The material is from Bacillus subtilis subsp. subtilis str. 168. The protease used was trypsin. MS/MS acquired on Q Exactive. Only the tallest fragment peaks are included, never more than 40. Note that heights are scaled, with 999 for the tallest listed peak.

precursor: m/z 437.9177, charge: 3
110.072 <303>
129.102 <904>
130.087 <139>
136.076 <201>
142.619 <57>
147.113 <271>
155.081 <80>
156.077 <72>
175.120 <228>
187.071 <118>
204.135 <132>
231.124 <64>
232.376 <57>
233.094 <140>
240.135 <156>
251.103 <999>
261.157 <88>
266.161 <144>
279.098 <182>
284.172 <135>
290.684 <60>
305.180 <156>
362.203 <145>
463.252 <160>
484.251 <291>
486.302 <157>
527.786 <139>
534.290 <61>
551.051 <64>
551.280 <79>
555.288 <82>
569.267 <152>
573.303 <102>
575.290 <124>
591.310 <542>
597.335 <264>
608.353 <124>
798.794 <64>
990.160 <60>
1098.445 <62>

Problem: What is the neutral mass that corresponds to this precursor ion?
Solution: 1310.731 Da. Working: subtract the proton mass 1.00728 from the m/z, then multiply by 3.

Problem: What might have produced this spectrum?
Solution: KHQTLLGATGTGK (confidence 99%)

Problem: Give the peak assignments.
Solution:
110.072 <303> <imm. H>
129.102 <904> <y1-H2O>
130.087 <139> <y1-NH3>
136.076 <201> <n/a>
142.619 <57> <n/a>
147.113 <271> <y1>
155.081 <80> <n/a>
156.077 <72> <n/a>
175.120 <228> <n/a>
187.071 <118> <n/a>
204.135 <132> <y2>
231.124 <64> <n/a>
232.376 <57> <n/a>
233.094 <140> <n/a>
240.135 <156> <n/a>
251.103 <999> <n/a>
261.157 <88> <n/a>
266.161 <144> <b2>
279.098 <182> <n/a>
284.172 <135> <n/a>
290.684 <60> <n/a>
305.180 <156> <y3>
362.203 <145> <y4>
463.252 <160> <y5>
484.251 <291> <n/a>
486.302 <157> <n/a>
527.786 <139> <n/a>
534.290 <61> <y6>
551.051 <64> <n/a>
551.280 <79> <n/a>
555.288 <82> <n/a>
569.267 <152> <n/a>
573.303 <102> <y7-H2O>
575.290 <124> <n/a>
591.310 <542> <y7>
597.335 <264> <n/a>
608.353 <124> <b5>
798.794 <64> <n/a>
990.160 <60> <n/a>
1098.445 <62> <n/a>

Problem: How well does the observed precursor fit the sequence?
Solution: m/z (calc) = 437.9175; error = +0.5 ppm.

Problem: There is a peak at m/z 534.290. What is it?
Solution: The ion at m/z 534.290 is y6, corresponding to the last 6 residues (ATGTGK), charge 1+.

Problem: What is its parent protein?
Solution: UvrABC system protein B (uvrB, P37954), residues 33 to 45.

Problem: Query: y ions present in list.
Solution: y1, y2, y3, y4, y5, y6 and y7.